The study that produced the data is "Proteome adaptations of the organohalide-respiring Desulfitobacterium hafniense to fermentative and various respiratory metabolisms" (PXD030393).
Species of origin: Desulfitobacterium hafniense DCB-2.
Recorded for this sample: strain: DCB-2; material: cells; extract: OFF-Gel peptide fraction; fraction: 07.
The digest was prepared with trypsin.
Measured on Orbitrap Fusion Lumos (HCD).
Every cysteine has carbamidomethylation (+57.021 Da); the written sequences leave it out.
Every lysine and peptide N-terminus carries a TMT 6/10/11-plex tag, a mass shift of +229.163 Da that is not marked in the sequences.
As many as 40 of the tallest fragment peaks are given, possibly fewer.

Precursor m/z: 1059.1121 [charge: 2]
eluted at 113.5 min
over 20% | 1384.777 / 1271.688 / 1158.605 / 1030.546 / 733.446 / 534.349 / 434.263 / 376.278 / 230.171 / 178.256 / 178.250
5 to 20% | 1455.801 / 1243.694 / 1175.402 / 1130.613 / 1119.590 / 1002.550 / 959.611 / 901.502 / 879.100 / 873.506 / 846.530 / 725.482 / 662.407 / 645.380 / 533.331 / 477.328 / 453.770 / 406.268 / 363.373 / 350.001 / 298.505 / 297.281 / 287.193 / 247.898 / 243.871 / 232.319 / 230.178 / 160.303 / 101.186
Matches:
  GFVTN[-17.0265]GLEQIIAQGTK [70%]
  something else [30%]
Explained peaks: {"230.17": "tag ion", "287.19": "b1", "376.28": "y1", "406.27": "a2", "434.26": "b2", "477.33": "y2", "533.33": "b3", "534.35": "y3", "645.38": "y4-17", "662.41": "y4", "733.45": "y5", "846.53": "y6", "873.51": "a7", "901.50": "b7", "959.61": "y7", "1002.55": "a8", "1030.55": "b8", "1130.61": "a9", "1158.61": "b9", "1243.69": "a10", "1271.69": "b10", "1384.78": "b11", "1455.80": "b12"}